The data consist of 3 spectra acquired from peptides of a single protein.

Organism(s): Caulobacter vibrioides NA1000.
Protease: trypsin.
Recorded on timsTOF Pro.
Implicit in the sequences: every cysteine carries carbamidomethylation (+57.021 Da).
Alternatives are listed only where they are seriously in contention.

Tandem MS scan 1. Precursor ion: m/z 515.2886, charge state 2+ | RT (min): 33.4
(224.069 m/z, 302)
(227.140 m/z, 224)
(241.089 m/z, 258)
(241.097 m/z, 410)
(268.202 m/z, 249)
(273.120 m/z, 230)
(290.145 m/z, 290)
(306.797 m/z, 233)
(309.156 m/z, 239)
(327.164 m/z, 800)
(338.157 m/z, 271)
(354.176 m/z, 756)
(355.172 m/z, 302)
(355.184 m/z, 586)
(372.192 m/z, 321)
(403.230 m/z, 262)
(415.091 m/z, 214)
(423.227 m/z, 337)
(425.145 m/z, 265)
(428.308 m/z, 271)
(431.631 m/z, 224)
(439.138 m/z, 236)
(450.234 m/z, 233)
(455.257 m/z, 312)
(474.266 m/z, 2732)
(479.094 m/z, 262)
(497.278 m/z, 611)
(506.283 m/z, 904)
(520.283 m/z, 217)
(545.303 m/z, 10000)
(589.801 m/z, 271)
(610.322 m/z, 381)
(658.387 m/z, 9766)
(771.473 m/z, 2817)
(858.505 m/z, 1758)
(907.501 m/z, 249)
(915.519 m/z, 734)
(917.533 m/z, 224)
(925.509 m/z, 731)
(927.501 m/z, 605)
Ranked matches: {"NGSLLAAIDR": "confident, 99%"}
Peak labels: 545.303 is y5; 658.387 is y6; 771.473 is y7; 474.266 is y4; 858.505 is y8; 506.283 is prec-H2O++; 354.176 is b4-H2O; 915.519 is y9; 610.322 is b7-NH3; 372.192 is b4; 290.145 is y2; 403.230 is y3; 273.120 is y2-NH3

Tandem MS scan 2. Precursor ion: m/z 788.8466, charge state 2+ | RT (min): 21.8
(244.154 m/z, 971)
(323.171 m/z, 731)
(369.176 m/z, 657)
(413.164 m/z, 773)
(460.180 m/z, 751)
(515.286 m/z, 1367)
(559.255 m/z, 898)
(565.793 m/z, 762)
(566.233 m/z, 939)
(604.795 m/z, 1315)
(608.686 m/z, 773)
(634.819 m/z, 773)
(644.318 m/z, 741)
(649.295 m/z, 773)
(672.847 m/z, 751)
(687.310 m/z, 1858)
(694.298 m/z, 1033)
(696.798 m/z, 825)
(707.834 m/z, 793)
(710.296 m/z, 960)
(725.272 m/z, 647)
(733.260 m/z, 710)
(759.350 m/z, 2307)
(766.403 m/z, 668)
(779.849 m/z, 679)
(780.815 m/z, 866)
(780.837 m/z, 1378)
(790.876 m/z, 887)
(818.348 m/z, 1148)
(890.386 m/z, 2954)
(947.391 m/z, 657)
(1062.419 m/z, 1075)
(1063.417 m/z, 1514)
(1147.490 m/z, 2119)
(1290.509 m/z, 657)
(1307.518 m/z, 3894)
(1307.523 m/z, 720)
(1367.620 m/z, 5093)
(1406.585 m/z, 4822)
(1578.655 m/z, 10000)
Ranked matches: {"VAVCEQMEDPAEAK": "confident, 99%"}
Peak labels: 1406.585 is y12; 890.386 is y8; 759.350 is y7; 1147.490 is y10; 687.310 is b6; 515.286 is y5; 818.348 is b7; 1062.419 is b9; 559.255 is b5; 413.164 is internal-EDPA; 1307.523 is y11; 779.849 is prec-H2O++; 369.176 is internal-PAEA; 947.391 is b8

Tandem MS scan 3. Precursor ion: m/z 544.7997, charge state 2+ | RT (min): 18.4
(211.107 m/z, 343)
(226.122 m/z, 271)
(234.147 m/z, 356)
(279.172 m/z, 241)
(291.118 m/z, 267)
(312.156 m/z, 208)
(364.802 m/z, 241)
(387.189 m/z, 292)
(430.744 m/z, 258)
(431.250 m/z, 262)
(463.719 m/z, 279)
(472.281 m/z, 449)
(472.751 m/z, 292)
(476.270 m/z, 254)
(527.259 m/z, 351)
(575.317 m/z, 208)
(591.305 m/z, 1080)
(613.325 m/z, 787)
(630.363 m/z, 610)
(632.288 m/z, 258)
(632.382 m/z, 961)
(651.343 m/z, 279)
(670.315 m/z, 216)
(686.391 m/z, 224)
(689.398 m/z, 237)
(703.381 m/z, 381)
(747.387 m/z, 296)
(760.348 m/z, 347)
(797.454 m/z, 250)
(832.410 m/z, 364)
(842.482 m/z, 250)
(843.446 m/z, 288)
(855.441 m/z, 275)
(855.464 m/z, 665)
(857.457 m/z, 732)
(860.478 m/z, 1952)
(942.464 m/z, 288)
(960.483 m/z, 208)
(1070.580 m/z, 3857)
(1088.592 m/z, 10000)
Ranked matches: {"EVLDRLESK": "confident, 98%"}
Peak labels: 1088.592 is prec; 860.478 is y7; 632.382 is y5; 613.325 is b5; 855.464 is b7; 234.147 is y2; 211.107 is b2-H2O; 747.387 is y6; 843.446 is y7-NH3; 430.744 is y7++; 476.270 is y4; 842.482 is y7-H2O

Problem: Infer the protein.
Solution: DNA mismatch repair protein MutS (mutS, Q9AC54).

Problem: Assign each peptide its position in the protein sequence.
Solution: VAVCEQMEDPAEAK (98-111), NGSLLAAIDR (304-313), EVLDRLESK (832-840).

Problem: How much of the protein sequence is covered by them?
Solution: Covered residues: 33/903 (4%).